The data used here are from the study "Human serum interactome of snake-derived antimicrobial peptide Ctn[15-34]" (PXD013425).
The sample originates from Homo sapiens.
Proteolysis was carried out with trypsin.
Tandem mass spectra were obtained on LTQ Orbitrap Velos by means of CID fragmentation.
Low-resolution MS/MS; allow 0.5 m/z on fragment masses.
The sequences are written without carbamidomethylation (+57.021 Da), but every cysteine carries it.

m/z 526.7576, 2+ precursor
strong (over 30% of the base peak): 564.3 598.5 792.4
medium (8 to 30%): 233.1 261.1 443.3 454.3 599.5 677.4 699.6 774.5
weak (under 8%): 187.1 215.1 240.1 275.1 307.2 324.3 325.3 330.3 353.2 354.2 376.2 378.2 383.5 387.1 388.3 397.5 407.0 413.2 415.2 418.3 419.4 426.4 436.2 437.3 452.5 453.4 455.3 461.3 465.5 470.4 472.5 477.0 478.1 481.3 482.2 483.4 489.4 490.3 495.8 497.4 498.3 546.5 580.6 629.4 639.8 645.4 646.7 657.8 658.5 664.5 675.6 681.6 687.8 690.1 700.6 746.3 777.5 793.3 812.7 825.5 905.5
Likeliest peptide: FIS(fo)LGEACK
Confidence in the match: fairly confident, 90%
Modifications: formylation on S3; Molecular formula: C46H73N11O15S; Precursor error: -0.2 ppm; Bond coverage: 6 of 8; Precursor neutral mass: 1051.501 Da; Residues the ladder does not order: G5-E6, C8-K9
Peak labels: a2 233.1, b2 261.1, b3 376.2, y3 378.2, y8^2 453.4, b4 489.4, y5 564.3, y6 677.4, b7 746.3, y7-H2O 774.5, y7 792.4, y7 isotope 793.3, y8 905.5